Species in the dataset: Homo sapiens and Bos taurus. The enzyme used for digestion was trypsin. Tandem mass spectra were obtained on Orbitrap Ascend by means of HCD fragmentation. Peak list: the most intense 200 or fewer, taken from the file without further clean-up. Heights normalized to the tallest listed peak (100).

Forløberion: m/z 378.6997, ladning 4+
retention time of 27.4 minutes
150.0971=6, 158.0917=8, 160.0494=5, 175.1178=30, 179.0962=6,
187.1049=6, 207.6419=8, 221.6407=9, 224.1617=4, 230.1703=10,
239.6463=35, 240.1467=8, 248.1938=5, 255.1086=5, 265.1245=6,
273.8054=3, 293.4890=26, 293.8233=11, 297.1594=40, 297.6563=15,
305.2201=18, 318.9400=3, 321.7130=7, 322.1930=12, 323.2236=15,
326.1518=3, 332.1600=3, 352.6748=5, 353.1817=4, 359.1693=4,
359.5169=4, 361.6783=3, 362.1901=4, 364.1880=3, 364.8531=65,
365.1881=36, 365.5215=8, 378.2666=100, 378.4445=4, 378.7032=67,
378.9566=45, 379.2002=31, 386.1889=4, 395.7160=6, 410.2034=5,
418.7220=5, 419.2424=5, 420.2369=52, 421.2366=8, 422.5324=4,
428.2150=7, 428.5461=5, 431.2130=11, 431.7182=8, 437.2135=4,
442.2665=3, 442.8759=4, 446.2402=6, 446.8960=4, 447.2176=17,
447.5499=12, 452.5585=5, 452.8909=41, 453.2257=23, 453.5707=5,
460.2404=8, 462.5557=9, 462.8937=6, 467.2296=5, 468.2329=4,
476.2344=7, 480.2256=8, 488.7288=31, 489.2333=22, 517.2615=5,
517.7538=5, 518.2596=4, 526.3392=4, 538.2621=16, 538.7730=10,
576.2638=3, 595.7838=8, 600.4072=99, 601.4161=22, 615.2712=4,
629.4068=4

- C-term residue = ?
  Arginine, R.

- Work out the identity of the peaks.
  - 364.85: y8+++
- 420.24: b1+
- 297.16: y4++
- 365.19: y8+++ 13C
- 239.65: y3++
- 488.73: y7-NH3++
- 175.12: y1+
- 293.49: y6+++
- 489.23: y7-NH3++ 13C
- 538.26: y8-NH3++
- 293.82: y6+++ 13C
- 431.21: y6-NH3++
- 240.15: y3++ 13C
- 431.72: y6-NH3++ 13C
- 421.24: b1+ 13C
- 365.52: y8+++ 13C2
- 158.09: y1-NH3+
- 460.24: b5++
- 395.72: b4++
- 517.75: b6++
- 352.67: y5-H2O++
- 518.26: b6++ 13C
- 361.68: y5++

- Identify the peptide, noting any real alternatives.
  1) (+304.21)-DVDREDRFR [high]